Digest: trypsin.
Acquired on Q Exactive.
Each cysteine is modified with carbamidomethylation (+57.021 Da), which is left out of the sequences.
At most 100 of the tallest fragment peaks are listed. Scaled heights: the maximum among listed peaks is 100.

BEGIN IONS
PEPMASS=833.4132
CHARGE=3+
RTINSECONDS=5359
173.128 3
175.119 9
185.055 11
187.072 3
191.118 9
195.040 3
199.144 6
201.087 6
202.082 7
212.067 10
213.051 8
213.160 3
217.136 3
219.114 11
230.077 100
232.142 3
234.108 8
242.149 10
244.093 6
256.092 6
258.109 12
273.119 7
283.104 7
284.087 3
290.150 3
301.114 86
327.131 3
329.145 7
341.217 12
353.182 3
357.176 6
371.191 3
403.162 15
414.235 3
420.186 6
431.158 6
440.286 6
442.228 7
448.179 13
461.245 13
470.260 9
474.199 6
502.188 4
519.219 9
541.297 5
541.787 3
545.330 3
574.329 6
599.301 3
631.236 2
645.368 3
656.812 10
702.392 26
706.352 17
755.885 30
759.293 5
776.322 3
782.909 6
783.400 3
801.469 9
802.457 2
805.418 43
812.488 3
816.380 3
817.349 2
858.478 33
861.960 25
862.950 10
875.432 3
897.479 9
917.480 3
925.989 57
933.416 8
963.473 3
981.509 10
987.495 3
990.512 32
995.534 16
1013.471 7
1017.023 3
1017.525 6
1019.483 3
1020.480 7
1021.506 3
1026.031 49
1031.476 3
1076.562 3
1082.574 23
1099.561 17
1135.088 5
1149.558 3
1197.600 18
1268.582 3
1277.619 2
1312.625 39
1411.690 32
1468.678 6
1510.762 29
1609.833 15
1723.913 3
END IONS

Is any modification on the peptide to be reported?
No reportable modification.

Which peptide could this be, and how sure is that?
DNAFAEGAIVVVDDSHGVGALGATGR
Est. probability: 99%

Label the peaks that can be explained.
y1 (175.119), internal-EG (187.072), internal-AF-CO (191.118), internal-VV (199.144), internal-AE (201.087), a2 (202.082), b2-H2O (212.067), b2-NH3 (213.051), internal-IV (213.160), internal-AF (219.114), b2 (230.077), y2 (232.142), internal-GAI (242.149), internal-AEG (258.109), a3 (273.119), b3-H2O (283.104), b3-NH3 (284.087), internal-AFA (290.150), b3 (301.114), internal-AEGA (329.145), internal-GAIV (341.217), internal-EGAI (371.191), a4 (420.186), b4-NH3 (431.158), b4 (448.179), y5 (461.245), b5-NH3 (502.188), b5 (519.219), y12^2 (541.787), y6 (574.329), y13^2 (599.301), b6-NH3 (631.236), y7 (645.368), y14^2 (656.812), y8 (702.392), y15^2 (706.352), y16^2 (755.885), b8-NH3 (759.293), b8 (776.322), y17^2 (805.418), y10 (858.478), y18^2 (861.960), y19^2 (897.479), y20-NH3^2 (917.480), y20^2 (925.989), y21-H2O^2 (981.509), y21^2 (990.512), y11 (995.534), y22-H2O^2 (1017.023), y22-NH3^2 (1017.525), y22^2 (1026.031), y12 (1082.574), y23^2 (1099.561), y24^2 (1135.088), y13 (1197.600), y14 (1312.625), y15 (1411.690), y16 (1510.762), y17 (1609.833)

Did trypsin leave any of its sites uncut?
It has none.